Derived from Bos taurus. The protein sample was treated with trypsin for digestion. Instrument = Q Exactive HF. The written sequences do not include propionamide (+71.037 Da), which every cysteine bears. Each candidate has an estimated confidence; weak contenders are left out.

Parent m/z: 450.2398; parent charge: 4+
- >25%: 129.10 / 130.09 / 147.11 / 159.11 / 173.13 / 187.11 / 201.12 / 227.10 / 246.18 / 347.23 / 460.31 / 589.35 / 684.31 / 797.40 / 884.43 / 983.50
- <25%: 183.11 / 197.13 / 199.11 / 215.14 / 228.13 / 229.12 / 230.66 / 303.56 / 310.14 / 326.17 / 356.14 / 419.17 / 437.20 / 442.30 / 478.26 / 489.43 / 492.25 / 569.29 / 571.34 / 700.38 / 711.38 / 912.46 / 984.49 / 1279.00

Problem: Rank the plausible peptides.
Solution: VSLDVNHFAPEELTVK
Chance of being right: 99%
Could also be: none

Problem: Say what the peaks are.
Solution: y1-18 (129.10); y1-17 (130.09); y1 (147.11); a2 (159.11); int(SL-28) (173.13); int(SL-18) (183.11); b2 (187.11); int(LT-18) (197.13); int(PE-28) (199.11); int(SL) (201.12); int(LT) (215.14); int(PE) (227.10); int(LD) (229.12); y4^2 (230.66); y2 (246.18); y3 (347.23); int(PEE) (356.14); y4-18 (442.30); y4 (460.31); b9^2 (492.25); y5-18 (571.34); y5 (589.35); y6-18 (700.38); b8 (912.46); b9 (983.50)

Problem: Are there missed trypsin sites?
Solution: No missed cleavages.